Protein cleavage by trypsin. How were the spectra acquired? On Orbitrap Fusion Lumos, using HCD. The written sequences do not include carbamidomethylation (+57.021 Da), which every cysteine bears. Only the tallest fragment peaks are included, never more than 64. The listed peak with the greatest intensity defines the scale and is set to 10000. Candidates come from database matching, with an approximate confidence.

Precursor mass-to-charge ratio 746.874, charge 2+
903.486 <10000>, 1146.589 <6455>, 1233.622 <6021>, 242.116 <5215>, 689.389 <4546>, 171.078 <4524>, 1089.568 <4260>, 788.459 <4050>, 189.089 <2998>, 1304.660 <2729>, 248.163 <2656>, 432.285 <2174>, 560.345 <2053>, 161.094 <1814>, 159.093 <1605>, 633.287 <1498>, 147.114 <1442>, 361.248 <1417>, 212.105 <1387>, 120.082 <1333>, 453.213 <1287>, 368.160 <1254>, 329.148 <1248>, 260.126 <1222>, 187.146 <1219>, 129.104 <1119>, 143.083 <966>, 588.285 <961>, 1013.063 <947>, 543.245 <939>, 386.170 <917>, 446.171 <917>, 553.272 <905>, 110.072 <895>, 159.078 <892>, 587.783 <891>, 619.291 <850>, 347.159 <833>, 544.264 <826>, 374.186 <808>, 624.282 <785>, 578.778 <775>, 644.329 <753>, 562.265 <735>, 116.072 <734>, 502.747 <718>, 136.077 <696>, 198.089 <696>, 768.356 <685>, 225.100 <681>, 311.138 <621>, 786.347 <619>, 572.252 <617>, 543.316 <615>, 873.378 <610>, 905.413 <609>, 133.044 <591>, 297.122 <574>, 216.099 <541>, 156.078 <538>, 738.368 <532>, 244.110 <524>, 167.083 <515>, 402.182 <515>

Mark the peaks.
903.49: y8
1146.59: y10
1233.62: y11
242.12: b3-H2O
689.39: y6
171.08: b2-H2O
1089.57: y9
788.46: y7
189.09: b2
1304.66: y12
248.16: y2
432.29: y4
560.35: y5
161.09: a2
159.09: imm(W)
147.11: y1
361.25: y3
329.15: b4-H2O
260.13: b3
129.10: y1-H2O
386.17: b5-H2O
446.17: internal SGWD
159.08: internal AS
347.16: b4
198.09: internal ASG-H2O
786.35: b8-H2O
572.25: b6-H2O
543.32: y5-NH3
216.10: internal ASG
244.11: internal GW
402.18: internal ASGW

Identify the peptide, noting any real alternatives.
1. STASGWDVEQALTK - 99%

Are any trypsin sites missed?
None were missed.

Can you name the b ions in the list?
b2, b3 and b4.

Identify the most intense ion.
m/z 903.486 represents y8, namely the last 8 residues (DVEQALTK), charge 1+.

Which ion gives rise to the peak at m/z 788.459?
m/z 788.459 is due to y7, that is, the last 7 residues (VEQALTK), charge 1+.